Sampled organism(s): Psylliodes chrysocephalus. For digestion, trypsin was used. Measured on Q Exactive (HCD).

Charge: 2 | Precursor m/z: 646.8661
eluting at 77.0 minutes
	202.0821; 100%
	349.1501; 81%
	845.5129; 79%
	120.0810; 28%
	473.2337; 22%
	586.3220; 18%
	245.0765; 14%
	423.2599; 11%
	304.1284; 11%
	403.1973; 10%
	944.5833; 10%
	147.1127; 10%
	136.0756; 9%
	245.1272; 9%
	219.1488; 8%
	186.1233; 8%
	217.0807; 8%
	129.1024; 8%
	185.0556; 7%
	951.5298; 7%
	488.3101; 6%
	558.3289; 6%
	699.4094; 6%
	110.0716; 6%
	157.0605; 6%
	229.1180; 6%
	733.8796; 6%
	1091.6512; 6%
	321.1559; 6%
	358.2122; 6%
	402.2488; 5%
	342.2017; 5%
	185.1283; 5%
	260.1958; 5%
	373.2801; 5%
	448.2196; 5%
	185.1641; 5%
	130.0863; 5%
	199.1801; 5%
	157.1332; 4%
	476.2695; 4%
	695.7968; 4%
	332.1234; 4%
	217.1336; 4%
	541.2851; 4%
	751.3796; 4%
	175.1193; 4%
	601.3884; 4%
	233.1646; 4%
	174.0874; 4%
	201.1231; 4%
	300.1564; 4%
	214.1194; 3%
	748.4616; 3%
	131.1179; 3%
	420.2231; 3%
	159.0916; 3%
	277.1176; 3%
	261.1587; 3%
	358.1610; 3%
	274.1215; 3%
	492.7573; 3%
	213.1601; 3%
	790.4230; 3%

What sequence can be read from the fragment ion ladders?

Taking the precursor at m/z 646.8661 with its charge of 2+, we get a neutral mass of 1291.718 Da.

Start at 19.018 (water plus a proton) and follow the y series from the C-terminus:
y1 147.1127: +128.0949 = K
y2 260.1958: +113.0831 = L/I
y3 373.2801: +113.0843 = L/I
y4 488.3101: +115.0300 = D
y5 601.3884: +113.0783 = L/I
y6 748.4616: +147.0732 = F
y7 845.5129: +97.0513 = P
y8 944.5833: +99.0704 = V
y9 1091.6512: +147.0679 = F
Step from the final y ion to the whole peptide (MH+): 201.07 = a gap that could be N + S

The b series goes from the N-terminus, and its starting value is a proton (1.007):
b2 202.0821: +201.0748 = a gap that could be N + S
b3 349.1501: +147.0680 = F
b4 448.2196: +99.0695 = V

So far the sequence reads [201.0748]FVPFLDLLK, with masses in place of the unread parts. L is written for L/I.

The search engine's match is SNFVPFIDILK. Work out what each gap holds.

201.0748 = SN (calculated 201.075)
Whole peptide: calculated 1291.718 Da, measured 1291.718.

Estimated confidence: 99%
Interpreted peaks:
y1+ +K 147.1127
y2+ +L 260.1958
y3+ +I 373.2801
y4+ +D 488.3101
y5+ +I 601.3884
y6+ +F 748.4616
y7+ +P 845.5129
y7++ 423.2599
y8+ +V 944.5833
y9+ +F 1091.6512
b2+ +SN 202.0821
b3+ +F 349.1501
b4+ +V 448.2196
y1-H2O+ 129.1024
y1-NH3+ 130.0863
b2-NH3+ 185.0556
b3-NH3+ 332.1234
a2+ 174.0874
a3+ 321.1559
a4+ 420.2231
internal ID-CO 201.1231
internal PF-CO 217.1336
internal ID 229.1180
internal FI-CO 233.1646
internal PF 245.1272
internal FI 261.1587
internal IDI 342.2017
internal PFI 358.2122
internal PFIDI 586.3220
internal PFIDIL 699.4094
imm. F 120.0810